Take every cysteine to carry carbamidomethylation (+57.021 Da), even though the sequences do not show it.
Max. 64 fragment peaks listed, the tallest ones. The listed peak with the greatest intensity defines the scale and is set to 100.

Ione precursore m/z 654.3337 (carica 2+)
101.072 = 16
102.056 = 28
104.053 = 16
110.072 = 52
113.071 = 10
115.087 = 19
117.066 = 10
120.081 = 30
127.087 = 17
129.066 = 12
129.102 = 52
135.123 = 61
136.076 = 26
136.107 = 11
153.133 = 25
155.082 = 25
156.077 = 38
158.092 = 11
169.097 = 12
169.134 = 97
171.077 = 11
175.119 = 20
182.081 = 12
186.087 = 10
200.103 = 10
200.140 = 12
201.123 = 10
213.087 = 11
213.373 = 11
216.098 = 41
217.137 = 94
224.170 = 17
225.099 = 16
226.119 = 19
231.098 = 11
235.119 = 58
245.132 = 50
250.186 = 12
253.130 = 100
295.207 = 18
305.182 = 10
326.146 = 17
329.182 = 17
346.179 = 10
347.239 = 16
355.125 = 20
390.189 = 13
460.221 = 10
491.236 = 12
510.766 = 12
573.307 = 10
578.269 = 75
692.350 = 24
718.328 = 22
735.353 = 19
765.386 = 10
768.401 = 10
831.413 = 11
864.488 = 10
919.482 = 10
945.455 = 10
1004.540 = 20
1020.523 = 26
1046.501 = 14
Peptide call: EENAEQQALAAK(+6.02) (toss-up, 45%)
Neutral mass: 1306.653 Da
Interpreted peaks: imm(Q) (101.072) | a1 (102.056) | y1-H2O (135.123) | y1-NH3 (136.107) | y1 (153.133) | y2 (224.170) | a2 (231.098) | y3 (295.207) | b3-H2O (355.125) | y8 (864.488)

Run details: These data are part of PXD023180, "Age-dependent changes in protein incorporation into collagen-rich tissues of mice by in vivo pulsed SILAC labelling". The sample originates from Mus musculus. Protein digestion was performed with trypsin. The fragmentation method was HCD.